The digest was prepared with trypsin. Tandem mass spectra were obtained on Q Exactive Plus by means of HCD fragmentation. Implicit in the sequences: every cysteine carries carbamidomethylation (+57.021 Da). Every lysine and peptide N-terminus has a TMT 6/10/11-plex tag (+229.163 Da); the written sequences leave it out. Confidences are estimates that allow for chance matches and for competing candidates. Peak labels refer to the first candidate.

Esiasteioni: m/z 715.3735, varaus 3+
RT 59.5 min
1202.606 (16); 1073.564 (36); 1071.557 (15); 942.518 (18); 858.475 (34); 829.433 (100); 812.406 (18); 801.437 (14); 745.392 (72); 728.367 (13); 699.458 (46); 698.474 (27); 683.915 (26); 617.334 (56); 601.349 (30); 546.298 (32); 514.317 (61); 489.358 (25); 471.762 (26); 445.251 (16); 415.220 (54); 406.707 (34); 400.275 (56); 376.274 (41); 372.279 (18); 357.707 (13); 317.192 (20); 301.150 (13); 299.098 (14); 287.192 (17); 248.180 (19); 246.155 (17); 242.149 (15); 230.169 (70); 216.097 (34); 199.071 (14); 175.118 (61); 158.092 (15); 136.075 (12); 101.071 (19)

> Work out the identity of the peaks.
- imm(Q), 101.071
- y1-NH3, 158.092
- y1, 175.118
- int SQ, 216.097
- intact tag, 230.169
- int QL, 242.149
- y2, 246.155
- b1, 287.192
- int QAT, 301.150
- y3, 317.192
- a2, 372.279
- b2, 400.275
- y4, 445.251
- b3, 514.317
- y5, 546.298
- b4, 601.349
- y6, 617.334
- y7-NH3, 728.367
- y7, 745.392
- a6, 801.437
- b6-NH3, 812.406
- b6, 829.433
- y8, 858.475
- b7, 942.518
- b8, 1071.557
- y10, 1073.564
- y11, 1202.606

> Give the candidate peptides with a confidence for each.
GINSNNLESQLQATQAAR [very strong, 99%]